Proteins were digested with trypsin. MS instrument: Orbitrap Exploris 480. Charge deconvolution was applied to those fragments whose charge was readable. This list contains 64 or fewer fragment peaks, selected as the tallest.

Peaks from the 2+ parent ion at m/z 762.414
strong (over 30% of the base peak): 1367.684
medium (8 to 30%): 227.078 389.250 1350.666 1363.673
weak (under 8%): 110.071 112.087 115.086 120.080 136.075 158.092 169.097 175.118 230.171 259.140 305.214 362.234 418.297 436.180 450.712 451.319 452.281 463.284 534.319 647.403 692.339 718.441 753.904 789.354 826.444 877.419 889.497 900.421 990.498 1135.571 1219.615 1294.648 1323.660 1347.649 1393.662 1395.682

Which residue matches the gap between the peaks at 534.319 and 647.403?
The residue mass of leucine or isoleucine (L/I) is 113.084, which matches the gap of 113.084.

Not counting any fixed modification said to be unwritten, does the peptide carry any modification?
Yes; a TMTpro tag on the N-terminus.

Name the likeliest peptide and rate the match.
[+304.2071]-GTAIANGMDLTR
Reliability: 0.99
Competing matches: nothing close

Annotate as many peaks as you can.
112.087,Imm-R-NH3
158.092,y1-NH3
175.118,y1
259.140,y2-NH3
305.214,whole tag
362.234,b1
389.250,y3
463.284,b2
534.319,b3
647.403,b4
692.339,y6
718.441,b5
753.904,prec-NH3++
789.354,y7-NH3
877.419,y8
889.497,b7
990.498,y9
1135.571,b9

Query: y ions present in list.
y1, y3, y6, y8 and y9.

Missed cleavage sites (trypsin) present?
It has none.

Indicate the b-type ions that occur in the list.
b1, b2, b3, b4, b5, b7 and b9.

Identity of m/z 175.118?
m/z 175.118 is assigned as y1, that is, the last residue (R), charge 1+.